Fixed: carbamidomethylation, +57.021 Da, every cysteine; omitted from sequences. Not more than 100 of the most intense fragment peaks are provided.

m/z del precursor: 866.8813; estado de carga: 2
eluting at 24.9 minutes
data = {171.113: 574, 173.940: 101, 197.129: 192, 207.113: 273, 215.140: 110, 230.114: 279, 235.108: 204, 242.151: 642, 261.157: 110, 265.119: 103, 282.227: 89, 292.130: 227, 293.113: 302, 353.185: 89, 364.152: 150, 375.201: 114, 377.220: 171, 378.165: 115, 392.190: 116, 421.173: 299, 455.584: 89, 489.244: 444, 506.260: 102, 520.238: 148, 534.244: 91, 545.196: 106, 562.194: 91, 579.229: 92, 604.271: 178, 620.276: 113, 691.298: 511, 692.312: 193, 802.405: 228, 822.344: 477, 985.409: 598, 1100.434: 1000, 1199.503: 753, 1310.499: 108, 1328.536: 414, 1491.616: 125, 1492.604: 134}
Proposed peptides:
1) IGAYEVDYMSDNNNK 99%
PTMs: none
Calculated mass: 1731.7410 Da
Share of listed intensity explained: 74%
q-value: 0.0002
Neutral mass: 1731.748 Da
Peptide ends: one end was not made by the enzyme
Order not fixed by the main ion series: I1-G2, N14-K15
Peaks accounted for: 261.157 y2, 375.201 y3, 489.244 y4, 604.271 y5, 691.298 y6, 822.344 y7, 985.409 y8, 1100.434 y9, 1199.503 y10, 1328.536 y11, 1491.616 y12, 171.113 b2, 242.151 b3, 207.113 int AY-CO, 235.108 int AY, 265.119 int YE-CO, 292.130 int GAY, 293.113 int YE, 364.152 int AYE, 378.165 int VDY, 421.173 int GAYE

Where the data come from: The sample: organism: Plasmodium falciparum; strain: NF54; extract: streptavidin pull-down of biotinylated proteins; method: nanoLC-MS/MS Orbitrap Exploris 480 DDA positive mode. Proteolytic enzyme: trypsin. MS2 fragmentation method: HCD.